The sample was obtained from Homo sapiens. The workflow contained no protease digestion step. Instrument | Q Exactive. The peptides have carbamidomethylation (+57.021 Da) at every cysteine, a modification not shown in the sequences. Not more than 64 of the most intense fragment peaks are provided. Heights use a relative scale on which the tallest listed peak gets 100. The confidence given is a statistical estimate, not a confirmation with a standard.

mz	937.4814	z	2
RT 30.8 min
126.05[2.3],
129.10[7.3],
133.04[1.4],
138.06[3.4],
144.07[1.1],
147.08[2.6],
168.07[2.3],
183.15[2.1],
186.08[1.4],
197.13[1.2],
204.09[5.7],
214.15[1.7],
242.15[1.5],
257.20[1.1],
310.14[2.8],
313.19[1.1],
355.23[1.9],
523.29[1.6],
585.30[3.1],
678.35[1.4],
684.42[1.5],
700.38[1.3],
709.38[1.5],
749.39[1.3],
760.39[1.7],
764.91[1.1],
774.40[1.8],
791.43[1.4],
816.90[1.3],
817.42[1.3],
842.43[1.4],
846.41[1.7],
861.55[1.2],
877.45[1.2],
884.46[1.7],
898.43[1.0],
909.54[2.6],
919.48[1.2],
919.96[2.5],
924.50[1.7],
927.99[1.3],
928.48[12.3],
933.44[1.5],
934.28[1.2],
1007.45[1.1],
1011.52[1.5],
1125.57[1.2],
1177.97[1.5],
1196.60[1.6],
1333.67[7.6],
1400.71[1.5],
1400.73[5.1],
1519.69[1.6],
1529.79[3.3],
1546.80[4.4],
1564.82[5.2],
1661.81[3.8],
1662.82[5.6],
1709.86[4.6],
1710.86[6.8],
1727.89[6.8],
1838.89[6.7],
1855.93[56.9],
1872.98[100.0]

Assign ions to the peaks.
y1 +Q	147.08
y2 +Y	310.14
y4 +KF	585.30
y7 +PNK	924.50
y8 +S	1011.52
y9 +N	1125.57
y10 +A	1196.60
y11 +H	1333.67
y14 2+ +LAD	816.90
b2 +QL	242.15
b3 +L	355.23
b6 +ADH	678.35
b7 +A	749.39
b13 2+	709.38
b14 +F	1564.82
b15 +Y	1727.89
b5-H2O	523.29
b8-NH3	846.41
b9-NH3	933.44
b13-NH3	1400.73
b13-H2O 2+	700.38
b14-H2O	1546.80
b14-NH3 2+	774.40
b15-H2O	1709.86
b15-NH3	1710.86
a2	214.15
p-H2O 2+	928.48

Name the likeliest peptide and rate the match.
QLLADHANSPNKKFYQ
Posterior probability: 99%

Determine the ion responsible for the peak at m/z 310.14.
m/z: 310.14 | Ion: y2 | Description: the last 2 residues (YQ), charge 1+

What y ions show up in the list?
y1, y2, y4, y7, y8, y9, y10, y11 and y14.